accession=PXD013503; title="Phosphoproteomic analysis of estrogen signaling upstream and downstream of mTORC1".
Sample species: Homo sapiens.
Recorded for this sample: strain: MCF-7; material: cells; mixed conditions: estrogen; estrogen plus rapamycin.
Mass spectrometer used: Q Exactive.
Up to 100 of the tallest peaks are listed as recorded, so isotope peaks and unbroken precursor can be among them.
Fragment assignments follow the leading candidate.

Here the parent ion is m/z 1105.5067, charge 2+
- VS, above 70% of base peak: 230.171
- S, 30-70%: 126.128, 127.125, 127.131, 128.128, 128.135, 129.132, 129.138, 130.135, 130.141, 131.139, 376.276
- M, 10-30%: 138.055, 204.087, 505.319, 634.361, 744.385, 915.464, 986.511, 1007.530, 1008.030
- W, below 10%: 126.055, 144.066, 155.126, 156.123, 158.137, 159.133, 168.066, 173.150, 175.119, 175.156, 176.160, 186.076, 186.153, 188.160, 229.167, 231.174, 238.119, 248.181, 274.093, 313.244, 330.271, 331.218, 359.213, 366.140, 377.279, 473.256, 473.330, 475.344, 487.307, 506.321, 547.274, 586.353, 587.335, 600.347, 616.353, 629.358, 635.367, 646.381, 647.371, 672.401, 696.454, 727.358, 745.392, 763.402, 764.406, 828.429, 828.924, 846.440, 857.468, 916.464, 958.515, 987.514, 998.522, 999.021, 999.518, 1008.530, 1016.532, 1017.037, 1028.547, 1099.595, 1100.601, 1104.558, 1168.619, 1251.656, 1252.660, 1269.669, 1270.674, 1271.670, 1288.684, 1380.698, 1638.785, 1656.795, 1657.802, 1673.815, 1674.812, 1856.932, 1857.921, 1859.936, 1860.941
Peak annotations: [(376.276, "y1"), (505.319, "y2"), (634.361, "y3"), (763.402, "y4"), (359.213, "b1"), (473.256, "b2"), (629.358, "b3"), (744.385, "b4"), (857.468, "b5"), (986.511, "b6"), (1099.595, "b7"), (487.307, "y2-H2O"), (616.353, "y3-H2O"), (745.392, "y4-H2O"), (846.440, "y5-H3PO4"), (727.358, "b4-NH3"), (1168.619, "b8-H3PO4"), (331.218, "a1"), (958.515, "a6"), (230.171, "whole tag"), (126.128, "reporter"), (127.125, "reporter"), (127.131, "reporter"), (128.128, "reporter"), (128.135, "reporter"), (129.132, "reporter"), (129.138, "reporter"), (130.135, "reporter"), (130.141, "reporter"), (131.139, "reporter"), (231.174, "whole tag+i"), (377.279, "y1+i"), (506.321, "y2+i"), (635.367, "y3+i"), (764.406, "y4+i"), (987.514, "b6+i"), (1100.601, "b7+i")]
Suggested sequence: (+229.16)-ENRDIEIS(+79.97)T(+79.97)EEEK(+229.16) (0.99)
PTMs: a TMT 6/10/11-plex tag on the N-terminus, phosphorylation on S8, phosphorylation on T9 and a TMT 6/10/11-plex tag on K13; Molecular formula: C80[13C]8H148N20[15N]2O39P2; Calculated monoisotopic mass: 2208.9958 Da; Intensity explained: 69%; Cleavages seen: 11 of 12; Protein's organism: Homo sapiens; Order taken from the database: S8-T9